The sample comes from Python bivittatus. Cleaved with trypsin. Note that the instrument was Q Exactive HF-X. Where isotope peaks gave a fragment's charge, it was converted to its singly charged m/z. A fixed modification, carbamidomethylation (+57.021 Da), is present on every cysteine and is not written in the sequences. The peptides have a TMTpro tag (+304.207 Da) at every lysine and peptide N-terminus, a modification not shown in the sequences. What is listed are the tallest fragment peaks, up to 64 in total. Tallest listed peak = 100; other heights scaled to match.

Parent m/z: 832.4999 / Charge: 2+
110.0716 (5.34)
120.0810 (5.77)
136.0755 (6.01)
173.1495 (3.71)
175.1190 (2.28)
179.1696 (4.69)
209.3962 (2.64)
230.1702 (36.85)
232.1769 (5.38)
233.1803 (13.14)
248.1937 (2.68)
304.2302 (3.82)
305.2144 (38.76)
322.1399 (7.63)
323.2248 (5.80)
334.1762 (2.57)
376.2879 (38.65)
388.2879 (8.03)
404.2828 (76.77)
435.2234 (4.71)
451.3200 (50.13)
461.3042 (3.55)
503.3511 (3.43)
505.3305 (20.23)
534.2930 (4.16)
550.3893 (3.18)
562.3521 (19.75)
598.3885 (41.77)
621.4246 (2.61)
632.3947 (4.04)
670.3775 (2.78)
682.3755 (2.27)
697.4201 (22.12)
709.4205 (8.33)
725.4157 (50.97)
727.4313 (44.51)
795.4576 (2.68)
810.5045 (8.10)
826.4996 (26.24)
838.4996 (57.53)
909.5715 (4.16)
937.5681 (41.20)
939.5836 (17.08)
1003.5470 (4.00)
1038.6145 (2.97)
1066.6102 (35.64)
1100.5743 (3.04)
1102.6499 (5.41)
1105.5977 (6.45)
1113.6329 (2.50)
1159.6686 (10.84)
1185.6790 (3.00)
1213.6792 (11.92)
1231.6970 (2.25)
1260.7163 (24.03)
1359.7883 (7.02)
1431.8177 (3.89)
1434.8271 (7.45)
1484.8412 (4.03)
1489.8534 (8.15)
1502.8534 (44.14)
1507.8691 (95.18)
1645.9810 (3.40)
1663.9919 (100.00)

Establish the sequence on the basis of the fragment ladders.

At charge 2+, a precursor m/z of 832.4999 gives a neutral mass of 1662.985 Da.

The y-ion series, read from the C-terminus, with a start of 19.018 (water plus a proton):
y1 451.3200: +432.3022 = K(+304.21)
y2 598.3885: +147.0685 = F
y3 727.4313: +129.0428 = E
y4 826.4996: +99.0683 = V
y5 939.5836: +113.0840 = L/I
y6 1102.6499: +163.0663 = Y
y7 1159.6686: +57.0187 = G
y8 1260.7163: +101.0477 = T
Beyond the last y ion, up to the whole peptide (MH+): 403.28 = V with the terminal +304.21

b fragments, read from the N-terminus, starting with one proton (1.007):
b1 404.2828: +403.2755 = V with the terminal +304.21
b2 505.3305: +101.0477 = T
b3 562.3521: +57.0216 = G
b4 725.4157: +163.0636 = Y
b5 838.4996: +113.0839 = L/I
b6 937.5681: +99.0685 = V
b7 1066.6102: +129.0421 = E
b8 1213.6792: +147.0690 = F
Remaining mass between the last b ion and MH+ - H2O: 432.30 = K(+304.21)

Sequence matched: VTGYLVEFK (theoretical mass 1662.984 Da). The ladders do not distinguish L from I.

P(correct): 99%
Peak annotations:
120.08 immonium F
136.08 immonium Y
305.21 tag ion
322.14 internal-TGY
334.18 internal-GYL
376.29 a1
404.28 b1
435.22 internal-TGYL
451.32 y1
505.33 b2
562.35 b3
598.39 y2
697.42 a4
709.42 y3-H2O
725.42 b4
727.43 y3
810.50 a5
826.50 y4
838.50 b5
909.57 a6
937.57 b6
939.58 y5
1038.61 a7
1066.61 b7
1102.65 y6
1159.67 y7
1185.68 a8
1213.68 b8
1260.72 y8
1663.99 parent